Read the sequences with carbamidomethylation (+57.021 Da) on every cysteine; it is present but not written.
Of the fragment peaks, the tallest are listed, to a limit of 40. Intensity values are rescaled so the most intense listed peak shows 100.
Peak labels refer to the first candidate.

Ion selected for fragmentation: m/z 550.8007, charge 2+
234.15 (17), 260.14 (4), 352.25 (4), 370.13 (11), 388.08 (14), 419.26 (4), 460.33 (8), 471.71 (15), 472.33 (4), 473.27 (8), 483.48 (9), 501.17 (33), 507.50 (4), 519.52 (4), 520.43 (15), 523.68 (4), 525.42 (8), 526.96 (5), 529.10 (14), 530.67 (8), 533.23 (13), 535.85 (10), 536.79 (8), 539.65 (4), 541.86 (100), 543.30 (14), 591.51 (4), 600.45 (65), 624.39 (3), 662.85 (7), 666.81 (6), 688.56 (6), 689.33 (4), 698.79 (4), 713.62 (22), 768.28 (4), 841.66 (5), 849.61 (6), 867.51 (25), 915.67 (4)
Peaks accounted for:
234.15: y2
543.30: y5
600.45: y6
713.62: y7
841.66: y8
471.71: y9++
260.14: b2
388.08: b3
501.17: b4
768.28: b7
867.51: b8
525.42: y5-H2O
370.13: b3-H2O
849.61: b8-H2O
473.27: a4
541.86: p-H2O++
Suggested sequence: [Carbamyl]-DTQIGPLVSK (prob. 0.85)
Modified residues: carbamylation on the N-terminus | Formula: C47H81N13O17 | Calculated mass: 1099.5873 Da | Error: -0.4 ppm | Share of listed intensity explained: 69% | Backbone bonds with an ion: 7 of 9 | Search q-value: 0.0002 | Protein's organism: Bacillus subtilis | Measured neutral mass: 1099.587 Da | Order not shown by the fragments: P6-L7, S9-K10

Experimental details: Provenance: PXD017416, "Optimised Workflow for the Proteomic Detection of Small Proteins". The biological material was derived from Bacillus subtilis subsp. subtilis str. 168. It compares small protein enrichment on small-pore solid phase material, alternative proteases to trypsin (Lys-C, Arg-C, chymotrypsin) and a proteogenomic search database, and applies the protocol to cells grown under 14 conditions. The sample: strain: 168 trp+; material: cells; extract: Lys-C digest; method: LTQ Orbitrap Elite, CID. Proteolytic enzyme: trypsin. Frag. method: CID. The fragment scans are low resolution (about ±0.5 m/z).